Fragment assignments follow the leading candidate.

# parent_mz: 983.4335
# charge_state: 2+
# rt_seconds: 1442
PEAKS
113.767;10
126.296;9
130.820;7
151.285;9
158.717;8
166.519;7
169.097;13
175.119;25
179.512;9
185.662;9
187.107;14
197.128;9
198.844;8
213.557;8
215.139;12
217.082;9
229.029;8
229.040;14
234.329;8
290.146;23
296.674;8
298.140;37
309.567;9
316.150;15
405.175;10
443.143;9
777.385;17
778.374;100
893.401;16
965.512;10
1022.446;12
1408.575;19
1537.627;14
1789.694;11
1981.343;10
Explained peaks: b2-H2O at 169.10, y1 at 175.12, b2 at 187.11, int. SE at 217.08, y2 at 290.15, b3-H2O at 298.14, b3 at 316.15, y3 at 405.18, y6 at 778.37, y7 at 893.40, y8 at 1022.45, y11 at 1408.58, y12 at 1537.63
Assignment: VSEIEEEQEDPYLN(+0.98)DR (0.99)
Modifications: deamidation on N14 | Formula: C82H124N20O36 | Monoisotopic mass: 1964.8487 Da | Intensity explained: 60% | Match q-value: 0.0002 | Residues the ladder does not order: V1-S2, E6-Q8, P11-L13

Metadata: The sample was digested using trypsin. Note that the instrument was Q Exactive.